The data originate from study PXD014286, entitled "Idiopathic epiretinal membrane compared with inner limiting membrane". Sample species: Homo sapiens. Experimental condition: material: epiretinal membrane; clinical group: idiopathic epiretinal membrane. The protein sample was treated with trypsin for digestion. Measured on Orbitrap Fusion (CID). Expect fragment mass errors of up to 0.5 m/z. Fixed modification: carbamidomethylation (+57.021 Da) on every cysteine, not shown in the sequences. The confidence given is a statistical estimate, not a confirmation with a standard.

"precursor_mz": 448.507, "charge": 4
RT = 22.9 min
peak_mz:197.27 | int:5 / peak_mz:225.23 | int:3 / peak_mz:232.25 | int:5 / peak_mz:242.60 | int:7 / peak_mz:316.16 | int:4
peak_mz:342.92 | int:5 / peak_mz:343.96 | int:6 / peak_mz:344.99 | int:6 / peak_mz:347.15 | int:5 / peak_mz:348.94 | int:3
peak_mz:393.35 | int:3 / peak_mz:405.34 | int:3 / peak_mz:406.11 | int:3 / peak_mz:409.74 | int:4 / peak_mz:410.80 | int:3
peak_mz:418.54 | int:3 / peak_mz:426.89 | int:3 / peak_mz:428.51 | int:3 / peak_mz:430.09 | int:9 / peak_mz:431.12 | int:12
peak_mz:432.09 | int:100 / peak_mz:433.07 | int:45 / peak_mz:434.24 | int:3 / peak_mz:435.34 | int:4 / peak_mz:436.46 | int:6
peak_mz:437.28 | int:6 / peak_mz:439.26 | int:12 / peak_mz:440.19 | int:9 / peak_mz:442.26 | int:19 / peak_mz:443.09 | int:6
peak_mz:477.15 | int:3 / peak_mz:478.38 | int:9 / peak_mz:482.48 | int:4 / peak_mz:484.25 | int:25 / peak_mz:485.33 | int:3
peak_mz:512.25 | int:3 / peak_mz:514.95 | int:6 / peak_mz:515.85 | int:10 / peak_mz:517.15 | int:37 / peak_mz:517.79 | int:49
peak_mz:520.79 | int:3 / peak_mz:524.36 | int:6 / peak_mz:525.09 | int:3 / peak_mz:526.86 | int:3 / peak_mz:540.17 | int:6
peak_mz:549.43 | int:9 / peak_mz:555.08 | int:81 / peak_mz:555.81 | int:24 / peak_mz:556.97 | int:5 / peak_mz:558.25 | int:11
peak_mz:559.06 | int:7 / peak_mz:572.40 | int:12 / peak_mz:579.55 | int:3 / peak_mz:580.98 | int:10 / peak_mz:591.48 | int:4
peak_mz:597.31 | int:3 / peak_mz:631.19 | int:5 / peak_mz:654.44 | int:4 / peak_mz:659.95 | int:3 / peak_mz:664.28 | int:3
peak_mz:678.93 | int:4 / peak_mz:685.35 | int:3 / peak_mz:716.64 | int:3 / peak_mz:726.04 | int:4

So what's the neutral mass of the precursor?
By the relation M = (m/z − 1.00728) × 4, M is 1789.999 Da.

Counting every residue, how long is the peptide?
Residues: 15.

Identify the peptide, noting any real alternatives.
1. KIVIRPEPNLFHDGR [99%]

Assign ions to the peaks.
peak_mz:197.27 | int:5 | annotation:n/a / peak_mz:225.23 | int:3 | annotation:n/a / peak_mz:232.25 | int:5 | annotation:y2 / peak_mz:242.60 | int:7 | annotation:n/a / peak_mz:316.16 | int:4 | annotation:n/a
peak_mz:342.92 | int:5 | annotation:n/a / peak_mz:343.96 | int:6 | annotation:n/a / peak_mz:344.99 | int:6 | annotation:n/a / peak_mz:347.15 | int:5 | annotation:y3 / peak_mz:348.94 | int:3 | annotation:n/a
peak_mz:393.35 | int:3 | annotation:n/a / peak_mz:405.34 | int:3 | annotation:n/a / peak_mz:406.11 | int:3 | annotation:n/a / peak_mz:409.74 | int:4 | annotation:n/a / peak_mz:410.80 | int:3 | annotation:n/a
peak_mz:418.54 | int:3 | annotation:n/a / peak_mz:426.89 | int:3 | annotation:n/a / peak_mz:428.51 | int:3 | annotation:n/a / peak_mz:430.09 | int:9 | annotation:y7^2 / peak_mz:431.12 | int:12 | annotation:n/a
peak_mz:432.09 | int:100 | annotation:n/a / peak_mz:433.07 | int:45 | annotation:n/a / peak_mz:434.24 | int:3 | annotation:n/a / peak_mz:435.34 | int:4 | annotation:n/a / peak_mz:436.46 | int:6 | annotation:n/a
peak_mz:437.28 | int:6 | annotation:n/a / peak_mz:439.26 | int:12 | annotation:n/a / peak_mz:440.19 | int:9 | annotation:n/a / peak_mz:442.26 | int:19 | annotation:n/a / peak_mz:443.09 | int:6 | annotation:n/a
peak_mz:477.15 | int:3 | annotation:n/a / peak_mz:478.38 | int:9 | annotation:y8^2 / peak_mz:482.48 | int:4 | annotation:n/a / peak_mz:484.25 | int:25 | annotation:y4 / peak_mz:485.33 | int:3 | annotation:y4 isotope
peak_mz:512.25 | int:3 | annotation:n/a / peak_mz:514.95 | int:6 | annotation:n/a / peak_mz:515.85 | int:10 | annotation:n/a / peak_mz:517.15 | int:37 | annotation:n/a / peak_mz:517.79 | int:49 | annotation:n/a
peak_mz:520.79 | int:3 | annotation:n/a / peak_mz:524.36 | int:6 | annotation:n/a / peak_mz:525.09 | int:3 | annotation:n/a / peak_mz:526.86 | int:3 | annotation:n/a / peak_mz:540.17 | int:6 | annotation:n/a
peak_mz:549.43 | int:9 | annotation:n/a / peak_mz:555.08 | int:81 | annotation:y14^3 / peak_mz:555.81 | int:24 | annotation:n/a / peak_mz:556.97 | int:5 | annotation:n/a / peak_mz:558.25 | int:11 | annotation:n/a
peak_mz:559.06 | int:7 | annotation:n/a / peak_mz:572.40 | int:12 | annotation:n/a / peak_mz:579.55 | int:3 | annotation:n/a / peak_mz:580.98 | int:10 | annotation:b10^2 / peak_mz:591.48 | int:4 | annotation:n/a
peak_mz:597.31 | int:3 | annotation:n/a / peak_mz:631.19 | int:5 | annotation:n/a / peak_mz:654.44 | int:4 | annotation:n/a / peak_mz:659.95 | int:3 | annotation:n/a / peak_mz:664.28 | int:3 | annotation:n/a
peak_mz:678.93 | int:4 | annotation:n/a / peak_mz:685.35 | int:3 | annotation:n/a / peak_mz:716.64 | int:3 | annotation:n/a / peak_mz:726.04 | int:4 | annotation:n/a

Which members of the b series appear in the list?
b10.

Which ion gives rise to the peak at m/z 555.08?
Peak at m/z 555.08, assigned y14^3: the last 14 residues (IVIRPEPNLFHDGR), charge 3+.